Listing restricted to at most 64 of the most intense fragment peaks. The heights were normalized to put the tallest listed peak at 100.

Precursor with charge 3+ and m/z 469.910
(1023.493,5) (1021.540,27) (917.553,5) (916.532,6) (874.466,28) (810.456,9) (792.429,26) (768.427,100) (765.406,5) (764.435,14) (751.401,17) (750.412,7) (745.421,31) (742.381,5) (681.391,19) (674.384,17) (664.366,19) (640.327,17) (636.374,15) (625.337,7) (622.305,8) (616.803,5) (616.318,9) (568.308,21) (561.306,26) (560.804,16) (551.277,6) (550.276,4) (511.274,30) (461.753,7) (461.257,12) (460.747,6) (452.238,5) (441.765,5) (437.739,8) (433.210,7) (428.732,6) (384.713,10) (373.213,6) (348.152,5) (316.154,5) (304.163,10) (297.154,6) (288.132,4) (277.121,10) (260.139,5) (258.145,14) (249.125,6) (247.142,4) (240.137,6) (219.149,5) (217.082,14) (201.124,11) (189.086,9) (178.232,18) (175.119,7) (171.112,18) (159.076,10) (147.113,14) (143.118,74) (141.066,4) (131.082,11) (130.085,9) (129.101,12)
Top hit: ASEVFEAIKEER 99%
Modifications: none
Calculated mass: 1406.7042 Da
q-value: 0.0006
Protein: Uncharacterized protein (I4F81_006535, A0ACC3C292)
Interpreted peaks: 175.119 -> y1, 304.163 -> y2, 433.210 -> y3, 561.306 -> y4, 674.384 -> y5, 745.421 -> y6, 373.213 -> y6++, 874.466 -> y7, 437.739 -> y7++, 1021.540 -> y8, 511.274 -> y8++, 560.804 -> y9++, 625.337 -> y10++, 159.076 -> b2, 428.732 -> y7-H2O++, 616.318 -> y10-H2O++, 616.803 -> y10-NH3++, 141.066 -> b2-H2O, 131.082 -> a2, 316.154 -> int(SEV)

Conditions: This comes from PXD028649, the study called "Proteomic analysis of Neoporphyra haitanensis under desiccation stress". The sample is from Pyropia haitanensis. Freeze-dried thalli lysed in SDT buffer, acetone-precipitated, trypsin-digested, desalted; peptides fractionated and analysed by nano-LC (Easy-nLC 1200, PepMap C18) MS/MS on an Orbitrap Fusion Lumos; label-free quantification. Recorded for this sample: material: thalli; treatment: hydrated (control). Digestion protease: trypsin. Run on Orbitrap Fusion Lumos, fragmented with HCD.